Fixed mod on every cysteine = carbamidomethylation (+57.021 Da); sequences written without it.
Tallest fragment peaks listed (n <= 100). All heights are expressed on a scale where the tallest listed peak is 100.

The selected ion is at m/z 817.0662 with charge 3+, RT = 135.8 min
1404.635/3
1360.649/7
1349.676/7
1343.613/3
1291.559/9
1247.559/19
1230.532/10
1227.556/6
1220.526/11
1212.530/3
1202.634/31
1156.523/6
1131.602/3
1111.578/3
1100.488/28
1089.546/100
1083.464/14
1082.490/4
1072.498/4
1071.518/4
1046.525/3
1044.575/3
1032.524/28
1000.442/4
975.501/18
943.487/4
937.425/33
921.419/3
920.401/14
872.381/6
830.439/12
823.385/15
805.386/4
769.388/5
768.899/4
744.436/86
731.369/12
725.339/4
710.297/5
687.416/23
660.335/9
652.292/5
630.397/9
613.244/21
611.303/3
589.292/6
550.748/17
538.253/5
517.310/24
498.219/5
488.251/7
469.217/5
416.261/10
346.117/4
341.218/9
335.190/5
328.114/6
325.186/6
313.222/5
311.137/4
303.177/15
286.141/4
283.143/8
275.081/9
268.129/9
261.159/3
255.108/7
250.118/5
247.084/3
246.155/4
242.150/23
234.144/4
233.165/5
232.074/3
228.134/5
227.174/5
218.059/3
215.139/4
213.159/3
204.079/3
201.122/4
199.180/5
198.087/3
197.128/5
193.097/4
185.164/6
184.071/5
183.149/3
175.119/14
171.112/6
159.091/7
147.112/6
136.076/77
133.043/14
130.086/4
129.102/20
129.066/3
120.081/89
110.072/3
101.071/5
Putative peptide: [+27.9949]-EKPDDPLNYFIGGCAGGLTLGAR [0.85]
Monoisotopic mass: 2448.1744 Da | Precursor mass error: +1.0 ppm | Explained intensity: 78% | Bond coverage: 19 of 22 | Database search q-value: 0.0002 | Source protein: NADH dehydrogenase [ubiquinone] 1 alpha subcomplex subunit 11 (Ndufa11, Q9D8B4) | Taxon: Mus musculus
Explained peaks:
175.119,y1 +R
246.155,y2 +A
303.177,y3 +G
416.261,y4 +L
517.310,y5 +T
630.397,y6 +L
687.416,y7 +G
744.436,y8 +G
975.501,y10 +CA
488.251,y10^2
1032.524,y11 +G
1089.546,y12 +G
1202.634,y13 +I
286.141,b2 +[+27.9949]-EK
498.219,b4 +PD
613.244,b5 +D
710.297,b6 +P
823.385,b7 +L
937.425,b8 +N
469.217,b8^2
1100.488,b9 +Y
550.748,b9^2
1247.559,b10 +F
1360.649,b11 +I
268.129,b2-H2O
920.401,b8-NH3
1082.490,b9-H2O
1083.464,b9-NH3
1230.532,b10-NH3
1343.613,b11-NH3
1072.498,a9
101.071,internal-AG-CO
129.066,internal-AG
171.112,internal-IG
197.128,internal-LT-H2O
204.079,internal-CA-CO
215.139,internal-LT
218.059,internal-GC
228.134,internal-LN
232.074,internal-CA
233.165,internal-FI-CO
242.150,internal-LGA
261.159,internal-FI
275.081,internal-GGC
283.143,internal-YF-CO
311.137,internal-YF
325.186,internal-PLN
328.114,internal-PDD
346.117,internal-GGCA
538.253,internal-PDDPL
652.292,internal-PDDPLN
120.081,imm F
133.043,imm C(cam)
136.076,imm Y

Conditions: Origin (species): Mus musculus. The sample: genotype: wild type; material: skeletal muscle; extract: integral membrane fraction (carbonate-extracted); time: adult. Digestion enzyme: trypsin.